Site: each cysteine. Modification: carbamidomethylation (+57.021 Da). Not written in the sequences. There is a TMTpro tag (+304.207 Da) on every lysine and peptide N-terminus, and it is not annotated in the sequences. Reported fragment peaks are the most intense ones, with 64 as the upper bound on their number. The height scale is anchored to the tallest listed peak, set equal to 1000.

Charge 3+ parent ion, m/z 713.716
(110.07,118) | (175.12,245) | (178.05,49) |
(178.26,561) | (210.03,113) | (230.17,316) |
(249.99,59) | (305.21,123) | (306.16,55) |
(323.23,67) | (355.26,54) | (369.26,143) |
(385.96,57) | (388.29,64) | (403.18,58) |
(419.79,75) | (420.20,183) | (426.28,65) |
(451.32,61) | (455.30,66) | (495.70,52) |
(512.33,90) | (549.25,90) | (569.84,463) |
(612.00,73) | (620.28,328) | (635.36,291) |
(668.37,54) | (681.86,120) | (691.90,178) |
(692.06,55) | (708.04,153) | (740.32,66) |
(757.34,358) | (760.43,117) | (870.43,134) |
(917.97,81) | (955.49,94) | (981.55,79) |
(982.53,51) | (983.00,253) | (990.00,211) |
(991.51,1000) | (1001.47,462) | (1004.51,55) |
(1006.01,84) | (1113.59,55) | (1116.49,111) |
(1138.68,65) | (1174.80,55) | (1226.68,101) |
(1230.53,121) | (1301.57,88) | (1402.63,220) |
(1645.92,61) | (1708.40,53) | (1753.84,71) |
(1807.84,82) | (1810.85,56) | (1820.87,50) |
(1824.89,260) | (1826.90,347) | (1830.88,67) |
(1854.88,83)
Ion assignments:
  110.07 imm H
  175.12 y1
  305.21 tag ion
  306.16 y2
  369.26 b1++
  403.18 y3-NH3
  419.79 b2++
  420.20 y3
  455.30 b3++
  512.33 b4++
  549.25 y4
  569.84 b5++
  620.28 y5
  635.36 b6++
  691.90 b7++
  708.04 precursor-NH3+++
  740.32 y6-NH3
  757.34 y6
  760.43 b8++
  870.43 y7
  1001.47 y8
  1116.49 y9
  1138.68 b5
  1230.53 y10
  1301.57 y11
  1402.63 y12
Shortlist:
- KTANDMIHAENMR (confidence 0.99)
PTMs: only the fixed ones; Calculated mass: 2138.1222 Da; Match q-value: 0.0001; Species: Mus musculus

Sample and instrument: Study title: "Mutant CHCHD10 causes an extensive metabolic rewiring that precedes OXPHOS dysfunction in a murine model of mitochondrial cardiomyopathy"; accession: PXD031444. This one is from Mus musculus. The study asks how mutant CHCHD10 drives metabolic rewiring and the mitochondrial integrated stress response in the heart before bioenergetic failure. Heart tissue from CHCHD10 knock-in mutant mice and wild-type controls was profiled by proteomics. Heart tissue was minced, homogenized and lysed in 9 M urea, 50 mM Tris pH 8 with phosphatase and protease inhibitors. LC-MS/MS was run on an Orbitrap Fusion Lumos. Sample conditions: material: heart. Protease: trypsin. Mass spectrometer: Orbitrap Fusion Lumos. Fragmentation method: HCD.